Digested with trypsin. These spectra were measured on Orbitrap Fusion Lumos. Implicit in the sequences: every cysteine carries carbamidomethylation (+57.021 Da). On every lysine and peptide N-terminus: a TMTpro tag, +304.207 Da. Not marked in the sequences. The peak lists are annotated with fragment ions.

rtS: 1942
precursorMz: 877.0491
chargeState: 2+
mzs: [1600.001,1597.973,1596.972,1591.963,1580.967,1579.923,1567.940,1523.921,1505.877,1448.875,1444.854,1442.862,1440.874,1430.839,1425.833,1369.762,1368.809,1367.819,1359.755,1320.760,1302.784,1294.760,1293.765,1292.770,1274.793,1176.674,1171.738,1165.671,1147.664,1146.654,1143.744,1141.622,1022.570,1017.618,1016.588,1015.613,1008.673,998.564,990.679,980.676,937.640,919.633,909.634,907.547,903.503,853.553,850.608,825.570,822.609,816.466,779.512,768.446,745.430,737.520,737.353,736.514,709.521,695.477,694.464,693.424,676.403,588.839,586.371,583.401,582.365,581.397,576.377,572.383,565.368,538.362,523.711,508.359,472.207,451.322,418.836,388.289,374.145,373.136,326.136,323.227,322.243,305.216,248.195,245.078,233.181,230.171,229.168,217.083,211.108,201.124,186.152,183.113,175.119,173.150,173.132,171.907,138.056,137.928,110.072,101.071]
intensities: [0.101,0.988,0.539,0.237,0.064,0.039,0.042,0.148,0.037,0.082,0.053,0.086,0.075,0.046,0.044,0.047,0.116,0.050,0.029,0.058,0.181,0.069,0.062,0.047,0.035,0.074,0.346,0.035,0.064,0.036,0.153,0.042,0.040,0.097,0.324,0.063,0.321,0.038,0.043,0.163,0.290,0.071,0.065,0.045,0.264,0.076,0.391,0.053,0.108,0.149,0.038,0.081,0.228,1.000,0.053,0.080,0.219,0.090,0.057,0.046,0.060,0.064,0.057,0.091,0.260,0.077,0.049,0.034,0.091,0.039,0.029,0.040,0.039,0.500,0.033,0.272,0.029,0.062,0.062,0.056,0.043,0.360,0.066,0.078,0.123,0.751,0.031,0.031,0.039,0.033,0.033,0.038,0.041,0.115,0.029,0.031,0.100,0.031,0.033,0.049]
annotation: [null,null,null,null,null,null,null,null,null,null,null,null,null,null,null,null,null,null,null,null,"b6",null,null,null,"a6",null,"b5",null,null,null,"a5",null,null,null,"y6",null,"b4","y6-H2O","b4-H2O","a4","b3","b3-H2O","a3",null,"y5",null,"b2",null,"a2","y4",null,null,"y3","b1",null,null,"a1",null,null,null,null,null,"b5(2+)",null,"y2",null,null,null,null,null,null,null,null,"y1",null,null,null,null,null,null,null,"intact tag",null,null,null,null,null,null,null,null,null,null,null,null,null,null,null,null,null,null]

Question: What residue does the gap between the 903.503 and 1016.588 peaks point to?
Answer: Delta = 113.085; match: leucine or isoleucine (L/I) (residue mass 113.084).

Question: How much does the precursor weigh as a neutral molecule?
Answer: In daltons, 1752.084, from (m/z − 1.00728) × 2.

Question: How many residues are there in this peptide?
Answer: The peptide has 7 residues.

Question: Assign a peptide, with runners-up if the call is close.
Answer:
1. KISAYMK [0.99]